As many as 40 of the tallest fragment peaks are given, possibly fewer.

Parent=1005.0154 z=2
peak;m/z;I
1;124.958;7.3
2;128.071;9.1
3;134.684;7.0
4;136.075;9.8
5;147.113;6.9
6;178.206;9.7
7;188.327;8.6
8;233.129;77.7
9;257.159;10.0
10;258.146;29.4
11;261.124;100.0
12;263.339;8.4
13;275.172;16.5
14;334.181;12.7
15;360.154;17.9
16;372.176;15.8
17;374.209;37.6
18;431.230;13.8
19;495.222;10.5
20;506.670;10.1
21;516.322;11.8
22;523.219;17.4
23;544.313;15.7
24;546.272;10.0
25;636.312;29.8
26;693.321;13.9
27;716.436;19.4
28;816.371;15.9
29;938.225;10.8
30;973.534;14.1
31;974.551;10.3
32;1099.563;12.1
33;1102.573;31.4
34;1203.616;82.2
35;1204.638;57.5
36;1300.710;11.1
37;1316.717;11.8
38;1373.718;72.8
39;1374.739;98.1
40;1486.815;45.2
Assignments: 147.113 y1 +K, 275.172 y2 +Q, 716.436 y6, 973.534 y8 +EQ, 1102.573 y9 +E, 1203.616 y10 +T, 1316.717 y11 +I, 1373.718 y12 +G, 1486.815 y13 +L, 360.154 b3 +FDP, 523.219 b4 +Y, 636.312 b5 +L, 693.321 b6 +G, 257.159 y2-H2O, 258.146 y2-NH3, 495.222 a4, 233.129 internal PY-CO, 261.124 internal PY, 374.209 internal PYL, 431.230 internal PYLG, 544.313 internal PYLGI, 136.075 immonium Y
Proposed peptide: FDPYLGITEEQSQLIQK - 0.99
Elemental formula: C91H141N21O30 | Mass error: +0.5 ppm | Backbone bonds with an ion: 10 of 16 | Protein: Uncharacterized protein LOC113501132 (LOC113501132, A0A7E5WB78) | Protein positions: 165-181 | Species: Trichoplusia ni | Order taken from the database: F1-P3, E10-Q11, S12-I15

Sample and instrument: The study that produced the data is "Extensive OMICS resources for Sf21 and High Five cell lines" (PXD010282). Species in the dataset: Spodoptera frugiperda and Trichoplusia ni. Sample conditions: strain: High Five; material: cells; extract: tryptic peptides, high pH reversed-phase prefractionated; method: MaxQuant Andromeda peak list, HCD FTMS. Protease: trypsin. Peaks come from MaxQuant's processed lists, in which most multiply charged fragments are given as 1+.